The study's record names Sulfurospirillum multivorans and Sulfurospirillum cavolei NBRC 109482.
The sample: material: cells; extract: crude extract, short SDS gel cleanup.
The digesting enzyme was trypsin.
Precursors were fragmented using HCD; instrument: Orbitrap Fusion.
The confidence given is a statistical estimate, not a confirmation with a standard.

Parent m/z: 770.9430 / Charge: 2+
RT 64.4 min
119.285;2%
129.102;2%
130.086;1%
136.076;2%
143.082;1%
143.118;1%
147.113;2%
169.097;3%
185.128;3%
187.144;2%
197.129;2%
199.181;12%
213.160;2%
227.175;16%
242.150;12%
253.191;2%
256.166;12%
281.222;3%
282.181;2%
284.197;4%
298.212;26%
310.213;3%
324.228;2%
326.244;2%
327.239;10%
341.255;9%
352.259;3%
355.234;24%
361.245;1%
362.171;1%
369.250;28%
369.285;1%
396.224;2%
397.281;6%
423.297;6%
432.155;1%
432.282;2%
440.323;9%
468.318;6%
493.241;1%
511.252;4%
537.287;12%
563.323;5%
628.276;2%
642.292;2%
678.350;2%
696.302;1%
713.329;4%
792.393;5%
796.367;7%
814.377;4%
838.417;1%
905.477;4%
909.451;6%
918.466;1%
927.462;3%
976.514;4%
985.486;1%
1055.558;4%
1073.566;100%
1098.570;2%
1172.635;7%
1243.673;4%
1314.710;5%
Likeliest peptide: LLAAVPAINDMATIK, probability 0.99
Mods: none
Error: +1.3 ppm
Intensity explained: 79%
Cleavages seen: 12 of 14
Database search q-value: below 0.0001
Neutral mass: 1539.871 Da
Order not fixed by the main ion series: T13-I14
Peak assignments: 147.113 -> y1 | 361.245 -> y3 | 432.282 -> y4 | 563.323 -> y5 | 678.350 -> y6 | 792.393 -> y7 | 905.477 -> y8 | 976.514 -> y9 | 1073.566 -> y10 | 537.287 -> y10^2 | 1172.635 -> y11 | 1243.673 -> y12 | 1314.710 -> y13 | 227.175 -> b2 | 298.212 -> b3 | 369.250 -> b4 | 468.318 -> b5 | 129.102 -> y1-H2O | 130.086 -> y1-NH3 | 1055.558 -> y10-H2O | 199.181 -> a2 | 341.255 -> a4 | 440.323 -> a5 | 143.082 -> int. AA | 169.097 -> int. PA | 185.128 -> int. LA | 197.129 -> int. VP | 242.150 -> int. AAV | 256.166 -> int. LAA | 282.181 -> int. PAI | 355.234 -> int. LAAV | 396.224 -> int. PAIN | 432.155 -> int. NDMA | 511.252 -> int. PAIND | 642.292 -> int. PAINDM